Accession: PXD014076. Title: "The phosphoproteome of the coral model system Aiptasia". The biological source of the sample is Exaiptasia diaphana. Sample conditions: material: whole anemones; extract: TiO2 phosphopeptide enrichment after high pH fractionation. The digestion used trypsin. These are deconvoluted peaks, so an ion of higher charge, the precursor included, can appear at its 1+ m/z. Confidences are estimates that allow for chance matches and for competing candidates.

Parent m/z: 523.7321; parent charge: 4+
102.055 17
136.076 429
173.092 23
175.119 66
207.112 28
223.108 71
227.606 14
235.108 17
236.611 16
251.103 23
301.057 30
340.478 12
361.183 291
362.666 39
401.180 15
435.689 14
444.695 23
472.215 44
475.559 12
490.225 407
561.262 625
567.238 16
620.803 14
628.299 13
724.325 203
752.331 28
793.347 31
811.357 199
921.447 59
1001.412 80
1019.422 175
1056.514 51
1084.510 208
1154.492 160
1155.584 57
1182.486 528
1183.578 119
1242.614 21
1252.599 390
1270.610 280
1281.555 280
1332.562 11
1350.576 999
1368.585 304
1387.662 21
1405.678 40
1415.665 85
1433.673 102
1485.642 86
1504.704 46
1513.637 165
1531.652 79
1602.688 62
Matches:
- RS[Phospho]SRPHSMYVSYAEGER - toss-up
- RSS[Phospho]RPHSMYVSYAEGER - toss-up
Protein match: Uncharacterized protein (A0A913XQA7)
Organism: Exaiptasia diaphana
Peak annotations for the leading candidate: 175.119 (y1), 361.183 (y3), 490.225 (y4), 561.262 (y5), 724.325 (y6), 362.666 (y6++), 811.357 (y7), 567.238 (b4), 401.180 (b6++), 444.695 (b7++), 1019.422 (b8), 340.478 (b8+++), 1182.486 (b9), 1281.555 (b10), 1368.585 (b11), 1531.652 (b12), 1602.688 (b13), 472.215 (y4-H2O), 236.611 (y4-H2O++), 793.347 (y7-H2O), 435.689 (b7-H2O++), 921.447 (b8-H3PO4), 1001.412 (b8-H2O), 1084.510 (b9-H3PO4), 1183.578 (b10-H3PO4), 1270.610 (b11-H3PO4), 1350.576 (b11-H2O), 1433.673 (b12-H3PO4), 1513.637 (b12-H2O), 1504.704 (b13-H3PO4), 1154.492 (a9), 207.112 (int. YA-CO), 223.108 (int. SY-CO), 235.108 (int. YA), 251.103 (int. SY), 102.055 (E immonium), 136.076 (Y immonium)